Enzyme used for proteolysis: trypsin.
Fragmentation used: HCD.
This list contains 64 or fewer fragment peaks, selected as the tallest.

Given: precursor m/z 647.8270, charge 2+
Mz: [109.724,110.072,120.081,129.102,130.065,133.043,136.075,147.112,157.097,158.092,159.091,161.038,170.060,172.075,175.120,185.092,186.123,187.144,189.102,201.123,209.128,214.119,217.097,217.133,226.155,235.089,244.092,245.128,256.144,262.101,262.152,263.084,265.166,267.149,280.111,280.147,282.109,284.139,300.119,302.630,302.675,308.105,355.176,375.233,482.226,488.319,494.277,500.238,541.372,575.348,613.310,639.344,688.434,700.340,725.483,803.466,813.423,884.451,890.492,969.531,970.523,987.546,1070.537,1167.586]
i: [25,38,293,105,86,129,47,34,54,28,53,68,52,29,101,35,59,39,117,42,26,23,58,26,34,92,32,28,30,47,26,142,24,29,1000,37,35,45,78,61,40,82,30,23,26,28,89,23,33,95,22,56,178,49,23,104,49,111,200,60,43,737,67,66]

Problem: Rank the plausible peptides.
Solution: C[+57.0215]FPSDLSLLSR
Reliability: firm

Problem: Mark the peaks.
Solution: 120.08: Imm-F, 133.04: a1, 157.10: internal PS-CO, 158.09: y1-NH3, 175.12: y1, 185.09: internal PS, 201.12: internal LS, 245.13: y2-NH3, 262.15: y2, 280.11: a2, 282.11: internal PSD-H2O, 300.12: internal PSD, 308.11: b2, 375.23: y3, 488.32: y4, 494.28: y9²⁺, 500.24: internal PSDLS, 575.35: y5, 688.43: y6, 803.47: y7, 890.49: y8, 969.53: y9-H2O, 970.52: y9-NH3, 987.55: y9
Further peaks fit a co-eluting peptide: KPWALSFSFGR (2+, m/z 648.35): 226.16: b2, 613.31: y5, 700.34: y6, 813.42: y7, 1070.54: y9, 1167.59: y10